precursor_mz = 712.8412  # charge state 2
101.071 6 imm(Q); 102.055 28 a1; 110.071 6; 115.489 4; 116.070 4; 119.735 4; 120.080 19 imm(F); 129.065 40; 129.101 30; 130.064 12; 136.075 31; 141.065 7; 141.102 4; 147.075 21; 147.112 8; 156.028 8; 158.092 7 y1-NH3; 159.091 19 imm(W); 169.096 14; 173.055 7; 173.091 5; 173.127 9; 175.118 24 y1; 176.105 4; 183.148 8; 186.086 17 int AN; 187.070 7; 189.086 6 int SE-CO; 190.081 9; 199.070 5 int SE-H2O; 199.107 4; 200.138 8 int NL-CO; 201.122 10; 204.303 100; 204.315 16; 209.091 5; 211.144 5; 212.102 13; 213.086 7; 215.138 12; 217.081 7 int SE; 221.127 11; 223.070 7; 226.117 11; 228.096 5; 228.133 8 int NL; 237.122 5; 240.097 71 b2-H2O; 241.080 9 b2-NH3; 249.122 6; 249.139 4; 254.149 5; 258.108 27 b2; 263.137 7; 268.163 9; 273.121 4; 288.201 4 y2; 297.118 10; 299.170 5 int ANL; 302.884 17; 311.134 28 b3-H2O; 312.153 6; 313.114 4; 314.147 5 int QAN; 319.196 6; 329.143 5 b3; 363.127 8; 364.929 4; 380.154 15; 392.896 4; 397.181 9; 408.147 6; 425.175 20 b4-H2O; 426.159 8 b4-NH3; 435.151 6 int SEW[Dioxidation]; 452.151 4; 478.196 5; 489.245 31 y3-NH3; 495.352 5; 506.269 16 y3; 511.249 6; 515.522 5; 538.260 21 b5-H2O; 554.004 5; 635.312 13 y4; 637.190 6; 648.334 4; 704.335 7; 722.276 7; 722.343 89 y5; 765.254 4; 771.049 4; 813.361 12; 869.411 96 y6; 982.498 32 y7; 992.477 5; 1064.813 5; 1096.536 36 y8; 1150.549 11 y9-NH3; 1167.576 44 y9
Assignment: EQANLFSEW[Dioxidation]LR (confidence 90%)
PTMs: dioxidation on W9; Formula: C63H93N17O21; Monoisotopic mass: 1423.6732 Da; Precursor error: -3.7 ppm; Share of listed intensity explained: 53%; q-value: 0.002; From protein: Titin (Ttn, A2ASS6); Protein positions: 4074-4084; Residues whose order the peaks leave open: E1-Q2

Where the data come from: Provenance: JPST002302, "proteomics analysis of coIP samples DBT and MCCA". The sample material stems from Mus musculus. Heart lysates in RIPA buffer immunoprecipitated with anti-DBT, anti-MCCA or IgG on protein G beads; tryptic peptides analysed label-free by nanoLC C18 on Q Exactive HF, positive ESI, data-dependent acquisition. Conditions of this sample: genotype: wild type; treatment: anti-DBT antibody pull-down. The peptides come from proteins digested with trypsin. Fragmentation: HCD.